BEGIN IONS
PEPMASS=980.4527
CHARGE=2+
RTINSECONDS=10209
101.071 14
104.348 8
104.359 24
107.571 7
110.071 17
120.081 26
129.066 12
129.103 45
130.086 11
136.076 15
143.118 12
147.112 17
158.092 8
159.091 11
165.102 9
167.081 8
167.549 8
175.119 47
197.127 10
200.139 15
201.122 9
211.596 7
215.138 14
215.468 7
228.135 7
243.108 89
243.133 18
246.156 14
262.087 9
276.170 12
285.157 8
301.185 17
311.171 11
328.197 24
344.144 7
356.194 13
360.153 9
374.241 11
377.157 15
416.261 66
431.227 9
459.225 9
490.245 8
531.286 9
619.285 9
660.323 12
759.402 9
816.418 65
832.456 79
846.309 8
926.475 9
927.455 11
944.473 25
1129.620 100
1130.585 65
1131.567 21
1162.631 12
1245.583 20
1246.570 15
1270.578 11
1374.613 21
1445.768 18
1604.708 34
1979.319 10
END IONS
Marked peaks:
y1 +R 175.119
y2 +A 246.156
y4 +GI 416.261
y5 +D 531.286
y6 +E 660.323
y7 +V 759.402
y8 +G 816.418
y9 +Q 944.473
y11 +DW 1245.583
y12 +E 1374.613
y14 +TE 1604.708
b2 +AG 129.066
b3 +N 243.108
b4 +I 356.194
y1-17 158.092
y9-18 926.475
y9-17 927.455
a2 101.071
a4 328.197
GNI internal 285.157
VED internal 344.144
W immonium 159.091
Proposed sequence: AGNITEEDWQGVEDGIAR
Assignment confidence: 99%
Competing matches: -
Modifications: none
Formula: C82H126N24O32
Precursor mass error: -3.1 ppm
Intensity explained: 41%
Bonds covered: 13 of 17
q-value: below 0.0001
Protein match: Dihydroxy-acid dehydratase (L490_1794, A0ABR4RDR6)
Location: 180-197
Taxon: Bordetella bronchiseptica

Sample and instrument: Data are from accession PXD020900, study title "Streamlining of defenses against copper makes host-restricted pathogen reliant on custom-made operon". The sample analysed here came from Bordetella bronchiseptica. French press lysis; ultracentrifugation into soluble and insoluble fractions; short SDS-PAGE stacking, one gel slice per sample, in-gel trypsin digestion; nanoLC C18 500 mm, 170 min gradient; Q Exactive HCD top-15 DDA. Sample conditions: material: cells; medium: Stainer-Scholte medium. Peptides were generated by digestion with trypsin. For these measurements the instrument was Q Exactive.